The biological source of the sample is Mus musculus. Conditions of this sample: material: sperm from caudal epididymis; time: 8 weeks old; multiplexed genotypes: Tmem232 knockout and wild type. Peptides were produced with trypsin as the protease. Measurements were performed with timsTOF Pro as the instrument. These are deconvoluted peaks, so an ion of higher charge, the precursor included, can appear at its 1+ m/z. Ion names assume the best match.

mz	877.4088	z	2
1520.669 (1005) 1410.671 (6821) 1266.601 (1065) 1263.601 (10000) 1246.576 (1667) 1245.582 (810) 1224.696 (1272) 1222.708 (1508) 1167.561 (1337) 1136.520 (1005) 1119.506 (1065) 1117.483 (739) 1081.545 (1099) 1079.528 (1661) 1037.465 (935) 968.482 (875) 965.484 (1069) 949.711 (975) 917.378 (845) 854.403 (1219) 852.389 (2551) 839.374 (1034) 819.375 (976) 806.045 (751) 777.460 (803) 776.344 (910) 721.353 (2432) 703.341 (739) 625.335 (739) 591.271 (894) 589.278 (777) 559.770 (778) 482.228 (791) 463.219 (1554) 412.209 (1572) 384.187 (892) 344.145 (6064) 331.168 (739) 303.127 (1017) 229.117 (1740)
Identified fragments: y6 (721.353), y7 +M (852.389), y8 +L (965.484), y9 +N (1079.528), y11 +PS (1263.601), y12 +F (1410.671), b2 +DL (229.117), b3 +D (344.145), y6-H2O (703.341), y11-H2O (1245.582), y11-NH3 (1246.576), b10-NH3 (1117.483)
Best match: DLDFPSNLMTMENVK
P(correct): 99%
Modifications: none; Formula: C75H120N18O26S2; Matched intensity: 56%; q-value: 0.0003; Source protein: Coiled-coil domain-containing protein 183 (Ccdc183, A2AJB1); Organism: Mus musculus; Neutral mass: 1752.803 Da; Residues the ladder does not order: D1-L2, P5-S6, T10-K15